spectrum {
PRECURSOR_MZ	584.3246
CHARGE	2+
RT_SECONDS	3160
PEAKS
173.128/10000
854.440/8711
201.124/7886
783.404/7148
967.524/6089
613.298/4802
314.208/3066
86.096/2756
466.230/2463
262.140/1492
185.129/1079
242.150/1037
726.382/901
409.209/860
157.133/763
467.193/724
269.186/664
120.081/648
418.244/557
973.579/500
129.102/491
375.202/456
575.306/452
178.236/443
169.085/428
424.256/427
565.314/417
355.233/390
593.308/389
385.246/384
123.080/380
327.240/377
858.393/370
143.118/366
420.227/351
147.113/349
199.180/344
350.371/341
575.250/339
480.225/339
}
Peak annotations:
  147.113 y1 +K
  262.140 y2 +D
  409.209 y3 +F
  466.230 y4 +G
  613.298 y5 +F
  726.382 y6 +I
  783.404 y7 +G
  854.440 y8 +A
  967.524 y9 +L
  201.124 b2 +SL
  314.208 b3 +L
  385.246 b4 +A
  129.102 y1-H2O
  424.256 b5-H2O
  173.128 a2
  157.133 int. LA-CO
  185.129 int. LA
  242.150 int. LAG
  355.233 int. LLAG
  375.202 int. GIFG
  467.193 int. FGFD
  86.096 immonium L/I
  120.081 immonium F
Best hit: SLLAGIFGFDK
Certainty: 0.99
Other contenders: none found
Modifications: none
Precursor error: +0.9 ppm
Intensity explained: 90%
Backbone bonds with an ion: 9 of 10
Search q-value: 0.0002
Precursor neutral mass: 1166.635 Da
Peptide ends: one end was not made by the enzyme
Order not fixed by the main ion series: S1-L2

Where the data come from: Sample origin: Prevotella intermedia ATCC 25611 = DSM 20706. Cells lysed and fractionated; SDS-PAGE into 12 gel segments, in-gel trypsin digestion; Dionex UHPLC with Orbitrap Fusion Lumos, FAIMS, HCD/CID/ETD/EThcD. The sample: strain: ATCC 25611. Digestion protease: trypsin. Mass spectrometer: Orbitrap Fusion Lumos.